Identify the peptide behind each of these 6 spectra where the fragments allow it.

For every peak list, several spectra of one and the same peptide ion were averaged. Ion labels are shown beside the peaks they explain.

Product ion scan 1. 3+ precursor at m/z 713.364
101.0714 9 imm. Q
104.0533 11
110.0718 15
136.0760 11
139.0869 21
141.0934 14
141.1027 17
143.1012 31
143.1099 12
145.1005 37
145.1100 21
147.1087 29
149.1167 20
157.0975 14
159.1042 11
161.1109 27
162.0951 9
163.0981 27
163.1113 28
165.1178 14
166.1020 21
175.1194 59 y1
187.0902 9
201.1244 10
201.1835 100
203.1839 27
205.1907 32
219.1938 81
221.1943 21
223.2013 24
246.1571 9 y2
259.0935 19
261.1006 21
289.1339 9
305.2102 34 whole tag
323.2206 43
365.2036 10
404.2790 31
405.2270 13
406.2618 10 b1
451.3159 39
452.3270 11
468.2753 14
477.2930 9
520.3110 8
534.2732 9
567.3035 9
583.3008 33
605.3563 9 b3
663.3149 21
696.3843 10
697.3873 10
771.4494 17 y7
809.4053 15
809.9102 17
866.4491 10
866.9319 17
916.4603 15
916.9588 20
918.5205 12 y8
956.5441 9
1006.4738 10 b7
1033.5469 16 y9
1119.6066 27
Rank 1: [iTRAQ8plex]-TAQDNGDVDFGQNLIAR, probability 0.90
Backbone bonds with an ion: 8 of 16 | Protein match: Uncharacterized protein YcbX (ycbX, P75863)

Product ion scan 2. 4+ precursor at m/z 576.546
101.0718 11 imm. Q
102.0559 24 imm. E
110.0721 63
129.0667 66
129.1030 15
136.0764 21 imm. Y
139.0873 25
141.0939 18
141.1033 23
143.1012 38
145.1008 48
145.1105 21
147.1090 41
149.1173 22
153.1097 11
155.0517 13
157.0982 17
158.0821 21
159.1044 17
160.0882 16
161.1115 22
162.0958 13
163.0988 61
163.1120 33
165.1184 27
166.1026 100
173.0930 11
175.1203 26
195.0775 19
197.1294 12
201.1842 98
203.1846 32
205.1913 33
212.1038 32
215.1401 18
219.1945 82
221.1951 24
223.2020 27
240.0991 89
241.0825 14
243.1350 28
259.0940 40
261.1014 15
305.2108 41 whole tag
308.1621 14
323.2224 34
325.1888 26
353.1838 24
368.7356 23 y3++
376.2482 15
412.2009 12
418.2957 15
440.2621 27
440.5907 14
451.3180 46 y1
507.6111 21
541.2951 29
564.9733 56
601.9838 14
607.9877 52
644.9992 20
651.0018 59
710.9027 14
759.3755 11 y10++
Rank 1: [iTRAQ8plex]-Q[Gln->pyro-Glu]QIEEATSDYDREK[iTRAQ8plex], probability 0.60; alternatively something unlisted, probability 0.40

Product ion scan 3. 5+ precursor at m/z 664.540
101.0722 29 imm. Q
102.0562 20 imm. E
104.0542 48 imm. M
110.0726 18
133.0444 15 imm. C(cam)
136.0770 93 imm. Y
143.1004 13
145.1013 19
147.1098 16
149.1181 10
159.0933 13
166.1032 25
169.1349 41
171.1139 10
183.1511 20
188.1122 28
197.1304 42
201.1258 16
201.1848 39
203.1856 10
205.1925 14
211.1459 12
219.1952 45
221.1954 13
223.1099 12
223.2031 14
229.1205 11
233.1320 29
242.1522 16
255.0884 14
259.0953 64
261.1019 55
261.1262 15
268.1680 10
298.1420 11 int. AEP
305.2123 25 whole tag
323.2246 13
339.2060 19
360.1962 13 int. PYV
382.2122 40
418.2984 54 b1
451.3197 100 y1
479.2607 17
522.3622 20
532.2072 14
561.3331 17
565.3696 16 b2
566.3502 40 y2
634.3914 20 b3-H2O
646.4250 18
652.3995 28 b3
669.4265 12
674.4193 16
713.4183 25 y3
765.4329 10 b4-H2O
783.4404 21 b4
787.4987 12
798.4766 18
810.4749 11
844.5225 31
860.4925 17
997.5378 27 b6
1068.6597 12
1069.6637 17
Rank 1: [iTRAQ8plex]-LFSMVDIC[Carbamidomethyl]APYVQAEPVMSYFDK[iTRAQ8plex], probability 0.90
Backbone bonds with an ion: 8 of 22 | Protein match: Fructoselysine 3-epimerase (frlC, P45541)

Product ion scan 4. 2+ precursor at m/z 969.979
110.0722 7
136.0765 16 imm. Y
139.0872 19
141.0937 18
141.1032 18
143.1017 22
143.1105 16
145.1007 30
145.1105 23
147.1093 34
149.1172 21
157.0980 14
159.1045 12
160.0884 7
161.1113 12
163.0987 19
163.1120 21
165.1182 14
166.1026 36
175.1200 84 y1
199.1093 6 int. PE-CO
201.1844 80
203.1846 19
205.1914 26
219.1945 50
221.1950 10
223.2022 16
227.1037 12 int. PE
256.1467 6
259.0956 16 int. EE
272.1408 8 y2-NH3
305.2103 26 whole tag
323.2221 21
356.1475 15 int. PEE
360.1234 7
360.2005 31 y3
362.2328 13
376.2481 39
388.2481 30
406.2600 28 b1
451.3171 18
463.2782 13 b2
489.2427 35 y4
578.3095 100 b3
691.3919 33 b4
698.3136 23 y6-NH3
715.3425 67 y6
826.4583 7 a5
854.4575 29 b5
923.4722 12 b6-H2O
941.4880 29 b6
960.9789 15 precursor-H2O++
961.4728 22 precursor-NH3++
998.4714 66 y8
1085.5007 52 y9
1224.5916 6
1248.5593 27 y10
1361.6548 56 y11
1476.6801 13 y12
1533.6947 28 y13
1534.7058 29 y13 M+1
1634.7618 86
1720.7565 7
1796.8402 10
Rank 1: [iTRAQ8plex]-TGDLYSPWPEEANR, probability 0.99
Backbone bonds with an ion: 10 of 13 | Protein match: UDP-N-acetylglucosamine 2-epimerase (wecB, P27828)

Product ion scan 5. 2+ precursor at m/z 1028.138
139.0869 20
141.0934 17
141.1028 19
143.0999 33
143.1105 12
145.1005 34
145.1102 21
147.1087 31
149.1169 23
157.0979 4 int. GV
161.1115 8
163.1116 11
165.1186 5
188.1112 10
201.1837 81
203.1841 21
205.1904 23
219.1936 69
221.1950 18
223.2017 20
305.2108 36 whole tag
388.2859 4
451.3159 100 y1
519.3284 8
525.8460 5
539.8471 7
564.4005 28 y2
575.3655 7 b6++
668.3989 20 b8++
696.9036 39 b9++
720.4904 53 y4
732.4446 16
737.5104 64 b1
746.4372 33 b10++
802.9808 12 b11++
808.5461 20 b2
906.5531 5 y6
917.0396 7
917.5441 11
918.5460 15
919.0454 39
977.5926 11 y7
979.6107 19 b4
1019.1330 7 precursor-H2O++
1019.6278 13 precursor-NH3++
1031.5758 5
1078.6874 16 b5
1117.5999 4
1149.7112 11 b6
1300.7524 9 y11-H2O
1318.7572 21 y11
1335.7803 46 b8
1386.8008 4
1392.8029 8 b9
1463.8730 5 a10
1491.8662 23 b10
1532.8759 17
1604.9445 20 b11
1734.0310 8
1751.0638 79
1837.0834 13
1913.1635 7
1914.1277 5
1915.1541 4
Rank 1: [iTRAQ8plex]-K[iTRAQ8plex]AGNVAADGVIK[iTRAQ8plex], probability 0.99
Backbone bonds with an ion: 9 of 11 | Protein match: Elongation factor Ts (tsf, P0A6P1)

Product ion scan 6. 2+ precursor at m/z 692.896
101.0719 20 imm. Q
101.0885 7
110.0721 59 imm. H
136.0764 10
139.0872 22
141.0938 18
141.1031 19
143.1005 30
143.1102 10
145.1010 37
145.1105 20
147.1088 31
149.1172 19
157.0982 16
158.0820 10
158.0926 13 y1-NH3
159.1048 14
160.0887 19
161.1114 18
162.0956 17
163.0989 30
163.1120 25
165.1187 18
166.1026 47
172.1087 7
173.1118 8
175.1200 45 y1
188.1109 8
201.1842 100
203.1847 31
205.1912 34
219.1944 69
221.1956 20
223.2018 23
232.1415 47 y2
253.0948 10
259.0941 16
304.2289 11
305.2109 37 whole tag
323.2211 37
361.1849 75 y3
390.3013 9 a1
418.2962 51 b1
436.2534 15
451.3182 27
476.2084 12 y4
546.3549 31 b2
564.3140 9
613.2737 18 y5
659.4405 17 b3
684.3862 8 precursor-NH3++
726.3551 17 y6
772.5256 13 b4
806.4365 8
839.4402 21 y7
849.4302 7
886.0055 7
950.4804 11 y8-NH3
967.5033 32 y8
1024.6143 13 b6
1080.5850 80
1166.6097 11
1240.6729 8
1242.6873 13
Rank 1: [iTRAQ8plex]-LQLLHDEGR, probability 0.99
Backbone bonds with an ion: 8 of 8 | Protein match: Protein YciI (yciI, P0AB55)

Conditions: Organism of origin: Escherichia coli. The spectra were recorded with HCD fragmentation.